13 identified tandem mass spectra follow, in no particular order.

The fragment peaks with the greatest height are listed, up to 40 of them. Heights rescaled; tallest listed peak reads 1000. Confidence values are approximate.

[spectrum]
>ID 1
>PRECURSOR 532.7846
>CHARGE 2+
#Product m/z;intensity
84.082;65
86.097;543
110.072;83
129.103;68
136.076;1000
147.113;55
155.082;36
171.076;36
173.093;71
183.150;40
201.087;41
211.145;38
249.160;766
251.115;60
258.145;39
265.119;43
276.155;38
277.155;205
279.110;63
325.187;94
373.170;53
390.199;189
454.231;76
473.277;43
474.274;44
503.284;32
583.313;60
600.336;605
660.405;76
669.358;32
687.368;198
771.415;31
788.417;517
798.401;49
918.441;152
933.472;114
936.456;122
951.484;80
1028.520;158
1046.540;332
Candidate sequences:
#1 LYTSPLNEK, very high
Chemical formula: C48H77N11O16; Neutral mass: 1063.555 Da
Interpreted peaks: [(84.08, "imm. K-17"), (86.10, "imm. L/I"), (129.10, "y1-18"), (136.08, "imm. Y"), (147.11, "y1"), (183.15, "internal PL-28"), (211.15, "internal PL"), (249.16, "a2"), (258.15, "y2-18"), (265.12, "internal YT"), (276.16, "y2"), (277.16, "b2"), (325.19, "internal PLN"), (373.17, "y3-17"), (390.20, "y3"), (454.23, "internal PLNE"), (503.28, "y4"), (583.31, "y5-17"), (600.34, "y5"), (669.36, "y6-18"), (687.37, "y6"), (788.42, "y7"), (933.47, "y8-18"), (951.48, "y8")]

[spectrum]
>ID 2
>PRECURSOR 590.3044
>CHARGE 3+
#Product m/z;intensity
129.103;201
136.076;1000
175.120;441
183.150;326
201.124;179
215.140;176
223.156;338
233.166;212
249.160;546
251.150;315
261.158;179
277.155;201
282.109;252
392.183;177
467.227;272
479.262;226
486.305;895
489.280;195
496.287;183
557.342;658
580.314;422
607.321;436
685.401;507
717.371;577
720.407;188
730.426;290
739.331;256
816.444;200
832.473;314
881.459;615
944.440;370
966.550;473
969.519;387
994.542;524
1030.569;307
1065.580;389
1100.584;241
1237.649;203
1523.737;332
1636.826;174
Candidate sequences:
#1 YLDPSYPTFQAPLTR, very high
Chemical formula: C83H121N19O24; Species: Sordaria macrospora; Neutral mass: 1767.891 Da
Interpreted peaks: [(136.08, "imm. Y"), (175.12, "y1"), (249.16, "a2"), (277.16, "b2"), (392.18, "b3"), (486.31, "y4"), (557.34, "y5"), (685.40, "y6"), (739.33, "b6"), (832.47, "y7"), (1030.57, "y9")]

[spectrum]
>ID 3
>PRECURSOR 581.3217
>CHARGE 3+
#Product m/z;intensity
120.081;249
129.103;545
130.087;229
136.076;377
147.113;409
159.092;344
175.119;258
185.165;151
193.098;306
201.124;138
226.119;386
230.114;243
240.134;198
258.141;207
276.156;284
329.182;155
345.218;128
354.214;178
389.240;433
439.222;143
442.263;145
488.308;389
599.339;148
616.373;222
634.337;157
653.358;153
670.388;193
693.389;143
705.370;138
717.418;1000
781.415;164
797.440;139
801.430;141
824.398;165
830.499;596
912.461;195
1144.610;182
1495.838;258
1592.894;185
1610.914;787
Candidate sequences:
#1 MPQKLDAQLTQVLEK, very high
Chemical formula: C76H132N20O24S; Species: Sordaria macrospora; Neutral mass: 1740.943 Da
Interpreted peaks: [(129.10, "y1-18"), (130.09, "y1-17"), (147.11, "y1"), (226.12, "internal PQ"), (230.11, "internal TQ"), (276.16, "y2"), (329.18, "internal TQV"), (354.21, "internal PQK"), (389.24, "y3"), (488.31, "y4"), (599.34, "y5-17"), (616.37, "y5"), (653.36, "internal PQKLDA"), (717.42, "y6"), (797.44, "y14-17^2"), (830.50, "y7"), (912.46, "b8"), (1144.61, "y10"), (1495.84, "y13-18"), (1592.89, "y14-18"), (1610.91, "y14")]

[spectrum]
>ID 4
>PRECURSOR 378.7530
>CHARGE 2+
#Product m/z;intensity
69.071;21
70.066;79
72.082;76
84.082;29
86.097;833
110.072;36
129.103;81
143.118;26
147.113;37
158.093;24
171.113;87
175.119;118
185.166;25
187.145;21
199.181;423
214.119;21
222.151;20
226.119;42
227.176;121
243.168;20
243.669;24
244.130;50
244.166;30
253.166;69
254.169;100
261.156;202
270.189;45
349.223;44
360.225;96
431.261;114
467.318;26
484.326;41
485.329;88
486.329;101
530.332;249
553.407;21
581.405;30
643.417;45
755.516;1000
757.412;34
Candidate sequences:
#1 IIVAVNK, very high
Chemical formula: C35H65N9O9; Species: Sordaria macrospora; Neutral mass: 755.491 Da
Interpreted peaks: [(72.08, "imm. V"), (84.08, "imm. K-17"), (86.10, "imm. L/I"), (129.10, "y1-18"), (143.12, "internal VA-28"), (147.11, "y1"), (171.11, "internal VA"), (199.18, "a2"), (214.12, "internal VN"), (227.18, "b2"), (244.13, "y2-17"), (261.16, "y2"), (360.23, "y3"), (431.26, "y4"), (530.33, "y5"), (643.42, "y6")]

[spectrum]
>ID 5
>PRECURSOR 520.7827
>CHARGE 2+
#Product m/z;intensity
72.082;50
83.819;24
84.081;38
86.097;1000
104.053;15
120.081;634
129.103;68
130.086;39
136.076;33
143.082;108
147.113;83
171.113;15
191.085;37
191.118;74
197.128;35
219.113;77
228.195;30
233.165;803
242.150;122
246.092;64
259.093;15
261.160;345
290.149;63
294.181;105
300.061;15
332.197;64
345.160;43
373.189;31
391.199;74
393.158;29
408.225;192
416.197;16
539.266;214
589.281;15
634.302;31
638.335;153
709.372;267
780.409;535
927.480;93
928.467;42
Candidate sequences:
#1 IFAAVMNFK, very high
Chemical formula: C50H77N11O11S; Species: Sordaria macrospora; Neutral mass: 1039.551 Da
Interpreted peaks: [(72.08, "imm. V"), (84.08, "imm. K-17"), (86.10, "imm. L/I"), (104.05, "imm. M"), (120.08, "imm. F"), (129.10, "y1-18"), (130.09, "y1-17"), (143.08, "internal AA"), (147.11, "y1"), (171.11, "internal AV"), (191.12, "internal FA-28"), (219.11, "internal FA"), (233.17, "a2"), (242.15, "internal AAV"), (246.09, "internal MN"), (261.16, "b2"), (290.15, "internal FAA"), (294.18, "y2"), (332.20, "b3"), (345.16, "internal VMN"), (373.19, "internal AAVM"), (391.20, "y3-17"), (393.16, "internal MNF"), (408.23, "y3"), (416.20, "internal AVMN"), (539.27, "y4"), (638.34, "y5"), (709.37, "y6"), (780.41, "y7"), (927.48, "y8")]

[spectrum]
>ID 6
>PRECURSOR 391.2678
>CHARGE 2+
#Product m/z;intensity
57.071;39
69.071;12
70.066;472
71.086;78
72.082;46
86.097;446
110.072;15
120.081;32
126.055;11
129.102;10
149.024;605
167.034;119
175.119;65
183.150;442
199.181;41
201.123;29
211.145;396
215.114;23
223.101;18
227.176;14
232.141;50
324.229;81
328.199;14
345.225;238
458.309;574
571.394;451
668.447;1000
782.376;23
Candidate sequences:
#1 IPIVALR, high
Chemical formula: C37H68N10O8; Species: Sordaria macrospora; Neutral mass: 780.521 Da
Interpreted peaks: [(70.07, "imm. P"), (72.08, "imm. V"), (86.10, "imm. L/I"), (175.12, "y1"), (183.15, "a2"), (211.15, "b2"), (324.23, "b3"), (458.31, "y4"), (571.39, "y5"), (668.45, "y6")]

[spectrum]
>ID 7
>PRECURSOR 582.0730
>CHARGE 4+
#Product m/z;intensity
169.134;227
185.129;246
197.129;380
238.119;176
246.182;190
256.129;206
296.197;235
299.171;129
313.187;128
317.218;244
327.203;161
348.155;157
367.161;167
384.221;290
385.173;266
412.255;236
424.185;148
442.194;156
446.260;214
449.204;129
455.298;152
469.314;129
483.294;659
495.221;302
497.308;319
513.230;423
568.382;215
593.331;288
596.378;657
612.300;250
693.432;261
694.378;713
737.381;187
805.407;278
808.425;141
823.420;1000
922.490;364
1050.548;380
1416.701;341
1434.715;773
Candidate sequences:
#1 LAIAAGVPVVPGTEGAVETFEAVK, very high
Chemical formula: C106H173N25O33; Species: Sordaria macrospora; Neutral mass: 2324.263 Da
Interpreted peaks: [(169.13, "internal VP-28"), (185.13, "b2"), (197.13, "internal VP"), (238.12, "internal PGT-18"), (246.18, "y2"), (256.13, "internal PGT"), (296.20, "internal VPV"), (299.17, "internal AAGV"), (313.19, "internal IAAG"), (317.22, "y3"), (327.20, "internal AIAA"), (348.16, "internal FEA"), (385.17, "internal PGTE"), (442.19, "internal PGTEG"), (446.26, "y4"), (449.20, "internal TFEA"), (469.31, "a6"), (497.31, "b6"), (513.23, "internal PGTEGA"), (568.38, "a7"), (593.33, "y5"), (596.38, "b7"), (693.43, "b8"), (694.38, "y6"), (805.41, "y7-18"), (823.42, "y7"), (922.49, "y8"), (1050.55, "y10"), (1416.70, "y14-18"), (1434.72, "y14")]

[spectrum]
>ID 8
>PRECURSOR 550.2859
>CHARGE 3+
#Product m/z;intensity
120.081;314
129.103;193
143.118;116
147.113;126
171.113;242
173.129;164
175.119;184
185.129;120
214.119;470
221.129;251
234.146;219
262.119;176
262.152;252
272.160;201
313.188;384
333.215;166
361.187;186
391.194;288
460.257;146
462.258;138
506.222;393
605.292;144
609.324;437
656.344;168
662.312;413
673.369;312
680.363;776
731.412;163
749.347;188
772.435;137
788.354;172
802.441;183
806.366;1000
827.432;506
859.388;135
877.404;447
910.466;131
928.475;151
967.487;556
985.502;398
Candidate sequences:
#1 VNVVFNVAGSGVDESR, high
Chemical formula: C70H113N21O25; Species: Sordaria macrospora; Neutral mass: 1647.836 Da
Interpreted peaks: [(120.08, "imm. F"), (143.12, "internal VA-28"), (171.11, "internal VA"), (175.12, "y1"), (214.12, "b2"), (262.12, "internal FN"), (262.15, "y2"), (313.19, "b3"), (361.19, "internal VFN"), (391.19, "y3"), (460.26, "internal NVVF"), (506.22, "y4"), (605.29, "y5"), (656.34, "b6-17"), (662.31, "y6"), (673.37, "b6"), (749.35, "y7"), (772.44, "b7"), (788.35, "y8-18"), (806.37, "y8"), (859.39, "y9-18"), (877.40, "y9")]

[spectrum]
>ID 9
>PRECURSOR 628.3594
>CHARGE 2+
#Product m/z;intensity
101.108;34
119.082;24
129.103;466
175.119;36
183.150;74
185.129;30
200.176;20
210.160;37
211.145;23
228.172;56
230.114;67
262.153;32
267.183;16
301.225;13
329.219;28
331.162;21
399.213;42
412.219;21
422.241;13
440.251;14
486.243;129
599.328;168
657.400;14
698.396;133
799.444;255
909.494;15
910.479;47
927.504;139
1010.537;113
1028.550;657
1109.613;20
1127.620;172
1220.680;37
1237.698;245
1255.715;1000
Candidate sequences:
#1 KVTQTVLSHSR, very high
Chemical formula: C53H94N18O17; Species: Sordaria macrospora; Neutral mass: 1254.704 Da
Interpreted peaks: [(101.11, "a1"), (175.12, "y1"), (200.18, "a2"), (210.16, "b2-18"), (211.15, "b2-17"), (228.17, "b2"), (230.11, "internal TQ"), (262.15, "y2"), (301.23, "a3"), (329.22, "b3"), (331.16, "internal TQT"), (399.21, "y3"), (440.25, "b4-17"), (486.24, "y4"), (599.33, "y5"), (657.40, "b6"), (698.40, "y6"), (799.44, "y7"), (909.49, "y8-18"), (910.48, "y8-17"), (927.50, "y8"), (1010.54, "y9-18"), (1028.55, "y9"), (1109.61, "y10-18"), (1127.62, "y10"), (1255.72, "parent")]

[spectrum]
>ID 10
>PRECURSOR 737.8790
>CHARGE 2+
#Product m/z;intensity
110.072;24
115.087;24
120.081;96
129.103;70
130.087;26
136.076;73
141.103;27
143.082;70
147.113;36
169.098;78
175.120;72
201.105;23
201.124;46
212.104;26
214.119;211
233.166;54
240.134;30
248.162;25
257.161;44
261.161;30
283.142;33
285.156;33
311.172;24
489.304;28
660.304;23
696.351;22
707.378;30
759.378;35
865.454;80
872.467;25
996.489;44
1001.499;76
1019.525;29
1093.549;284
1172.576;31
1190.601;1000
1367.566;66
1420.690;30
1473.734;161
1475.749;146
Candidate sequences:
#1 AAAAPPMSAANLYAR, very high
Chemical formula: C64H103N19O19S; Species: Sordaria macrospora; Neutral mass: 1473.743 Da
Interpreted peaks: [(115.09, "a2"), (136.08, "imm. Y"), (141.10, "internal AP-28"), (143.08, "b2"), (169.10, "internal AP"), (175.12, "y1"), (214.12, "b3"), (240.13, "internal AAP"), (257.16, "a4"), (285.16, "b4"), (311.17, "internal AAAP"), (707.38, "y6"), (865.45, "y8"), (996.49, "y9"), (1093.55, "y10"), (1190.60, "y11")]

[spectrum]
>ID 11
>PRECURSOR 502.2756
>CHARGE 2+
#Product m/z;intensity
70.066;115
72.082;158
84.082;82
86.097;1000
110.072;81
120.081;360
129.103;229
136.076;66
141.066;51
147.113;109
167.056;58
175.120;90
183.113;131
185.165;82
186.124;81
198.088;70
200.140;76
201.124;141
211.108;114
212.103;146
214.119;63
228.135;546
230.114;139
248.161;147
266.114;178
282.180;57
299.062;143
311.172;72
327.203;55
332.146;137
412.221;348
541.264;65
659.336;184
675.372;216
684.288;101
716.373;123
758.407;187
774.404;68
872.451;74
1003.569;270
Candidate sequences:
#1 GTAVGAISAEK, high
Chemical formula: C42H74N12O16; Species: Sordaria macrospora; Neutral mass: 1002.537 Da
Interpreted peaks: [(72.08, "imm. V"), (84.08, "imm. K-17"), (86.10, "imm. L/I"), (129.10, "y1-18"), (141.07, "b2-18"), (147.11, "y1"), (212.10, "b3-18"), (228.14, "internal AVG"), (230.11, "b3"), (311.17, "b4-18"), (675.37, "y7")]

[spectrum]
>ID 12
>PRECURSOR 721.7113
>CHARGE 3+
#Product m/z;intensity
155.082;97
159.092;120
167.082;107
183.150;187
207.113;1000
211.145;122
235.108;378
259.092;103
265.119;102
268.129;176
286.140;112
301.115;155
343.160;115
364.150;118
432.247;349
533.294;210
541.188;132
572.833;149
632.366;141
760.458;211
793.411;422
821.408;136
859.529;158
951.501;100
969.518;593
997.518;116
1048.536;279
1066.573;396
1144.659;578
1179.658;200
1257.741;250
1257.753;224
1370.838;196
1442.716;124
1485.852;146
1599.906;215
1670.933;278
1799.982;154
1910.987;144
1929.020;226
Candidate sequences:
#1 AYEEANDLLGDIVKVTPTSK, very high
Chemical formula: C95H155N23O34; Species: Sordaria macrospora; Neutral mass: 2162.112 Da
Interpreted peaks: [(159.09, "y3-18^2"), (207.11, "a2"), (235.11, "b2"), (259.09, "internal EE"), (286.14, "internal LGD"), (301.12, "internal AND"), (343.16, "internal NDL"), (364.15, "b3"), (432.25, "y4"), (533.29, "y5"), (572.83, "y11^2"), (632.37, "y6"), (760.46, "y7"), (859.53, "y8"), (1144.66, "y11"), (1257.74, "y12"), (1370.84, "y13"), (1485.85, "y14"), (1599.91, "y15"), (1670.93, "y16"), (1799.98, "y17"), (1929.02, "y18")]

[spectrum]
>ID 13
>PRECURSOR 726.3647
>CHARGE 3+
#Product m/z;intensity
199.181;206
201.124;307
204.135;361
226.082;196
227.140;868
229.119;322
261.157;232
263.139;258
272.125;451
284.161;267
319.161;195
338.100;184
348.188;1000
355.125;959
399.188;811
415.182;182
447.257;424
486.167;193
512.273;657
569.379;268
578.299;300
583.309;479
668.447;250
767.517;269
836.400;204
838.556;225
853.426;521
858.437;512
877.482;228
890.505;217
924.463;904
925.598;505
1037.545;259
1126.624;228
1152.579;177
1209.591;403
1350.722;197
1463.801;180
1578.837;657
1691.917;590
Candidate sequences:
#1 (pyro)-QNEMLDISHHVMTLLLDGK, very high
Chemical formula: C94H153N25O30S2; Species: Sordaria macrospora; Neutral mass: 2176.072 Da
Interpreted peaks: [(204.14, "y2"), (226.08, "b2"), (319.16, "y3"), (338.10, "b3-17"), (355.13, "b3"), (486.17, "b4"), (890.51, "y8"), (1126.62, "y10"), (1350.72, "y12"), (1463.80, "y13"), (1578.84, "y14"), (1691.92, "y15")]

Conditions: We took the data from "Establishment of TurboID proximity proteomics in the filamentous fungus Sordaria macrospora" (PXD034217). The sample was obtained from Sordaria macrospora. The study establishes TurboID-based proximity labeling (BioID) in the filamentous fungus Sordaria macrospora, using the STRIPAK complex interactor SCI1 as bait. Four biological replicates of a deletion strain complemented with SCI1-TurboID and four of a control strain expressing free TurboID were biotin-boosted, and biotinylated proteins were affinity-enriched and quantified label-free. Proteins were digested with trypsin. The mass spectrometer used for acquisition was Q Exactive HF. Multiply charged fragments may be listed at their singly charged m/z, since the data were charge-deconvoluted.